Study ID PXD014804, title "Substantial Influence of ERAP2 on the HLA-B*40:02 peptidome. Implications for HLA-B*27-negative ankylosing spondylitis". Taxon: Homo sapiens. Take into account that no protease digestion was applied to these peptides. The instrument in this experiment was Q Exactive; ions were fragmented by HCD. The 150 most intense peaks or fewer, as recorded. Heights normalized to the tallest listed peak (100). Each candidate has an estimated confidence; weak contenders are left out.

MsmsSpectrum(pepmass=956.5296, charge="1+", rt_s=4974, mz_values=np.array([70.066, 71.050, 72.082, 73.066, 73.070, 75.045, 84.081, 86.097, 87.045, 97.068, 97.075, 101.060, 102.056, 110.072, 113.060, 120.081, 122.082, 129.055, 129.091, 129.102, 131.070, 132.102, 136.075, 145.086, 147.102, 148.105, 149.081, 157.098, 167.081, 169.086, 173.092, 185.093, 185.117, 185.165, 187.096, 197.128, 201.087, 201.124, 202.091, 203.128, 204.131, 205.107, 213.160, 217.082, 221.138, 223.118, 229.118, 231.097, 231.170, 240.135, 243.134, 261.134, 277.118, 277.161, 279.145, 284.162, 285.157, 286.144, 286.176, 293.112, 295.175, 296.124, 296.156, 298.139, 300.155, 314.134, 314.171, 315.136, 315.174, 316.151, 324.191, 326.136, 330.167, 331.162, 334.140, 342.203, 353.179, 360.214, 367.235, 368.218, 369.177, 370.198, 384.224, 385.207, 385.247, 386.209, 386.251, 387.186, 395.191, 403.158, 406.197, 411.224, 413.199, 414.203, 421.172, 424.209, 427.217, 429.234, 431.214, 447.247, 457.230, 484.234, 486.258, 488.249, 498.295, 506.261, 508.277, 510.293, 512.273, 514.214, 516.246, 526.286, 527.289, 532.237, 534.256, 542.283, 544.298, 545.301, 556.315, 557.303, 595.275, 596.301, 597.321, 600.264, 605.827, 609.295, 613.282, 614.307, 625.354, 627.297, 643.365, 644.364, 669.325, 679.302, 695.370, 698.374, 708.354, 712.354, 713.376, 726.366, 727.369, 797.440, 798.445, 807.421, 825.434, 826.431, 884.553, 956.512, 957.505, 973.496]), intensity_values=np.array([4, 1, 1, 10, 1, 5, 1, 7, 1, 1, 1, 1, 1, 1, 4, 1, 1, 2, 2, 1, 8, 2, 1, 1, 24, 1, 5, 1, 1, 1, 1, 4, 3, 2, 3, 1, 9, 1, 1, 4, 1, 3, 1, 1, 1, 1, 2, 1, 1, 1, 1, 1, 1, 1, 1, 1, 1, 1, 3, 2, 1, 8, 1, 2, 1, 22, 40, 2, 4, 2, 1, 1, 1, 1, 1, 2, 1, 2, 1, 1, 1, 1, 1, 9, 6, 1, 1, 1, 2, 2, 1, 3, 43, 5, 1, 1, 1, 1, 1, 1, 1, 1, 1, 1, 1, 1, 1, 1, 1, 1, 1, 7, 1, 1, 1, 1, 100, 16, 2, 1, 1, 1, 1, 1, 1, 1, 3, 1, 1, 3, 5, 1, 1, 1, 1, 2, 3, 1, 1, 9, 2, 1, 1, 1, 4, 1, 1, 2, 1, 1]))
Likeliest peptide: AELVPSEVL
Est. probability: 0.99
Elemental formula: C43H73N9O15; Calculated mass: 955.5226 Da; Precursor mass error: -0.3 ppm; Intensity explained: 58%; Backbone bonds with an ion: 7 of 8; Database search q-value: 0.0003; Precursor neutral mass: 955.522 Da; Stretches of unproven order: A1-E2
Peaks accounted for: y1 = 132.102, y2 = 231.170, y3 = 360.214, y4 = 447.247, y5 = 544.298, y6 = 643.365, b2 = 201.087, b3 = 314.171, b5 = 510.293, b6 = 597.321, b7 = 726.366, b8 = 825.434, y2-18 = 213.160, y3-18 = 342.203, y4-18 = 429.234, y5-18 = 526.286, y6-18 = 625.354, b7-18 = 708.354, b8-18 = 807.421, a2 = 173.092, a3 = 286.176, a7 = 698.374, a8 = 797.440, internal PS-28 = 157.098, internal PS-18 = 167.081, internal PS = 185.093, internal VP = 197.128, internal EV-28 = 201.124, internal SE = 217.082, internal EV = 229.118, internal EL = 243.134, internal VPS = 284.162, internal PSE-18 = 296.124, internal SEV-18 = 298.139, internal PSE = 314.134, internal SEV = 316.151, immonium P = 70.066, immonium V = 72.082, immonium L/I = 86.097, immonium E = 102.056, b2 13C = 202.091, internal PSE 13C = 315.136, b3 13C = 315.174, y5-18 13C = 527.289, y5 13C = 545.301, y6 13C = 644.364, b7 13C = 727.369, a8 13C = 798.445, b8 13C = 826.431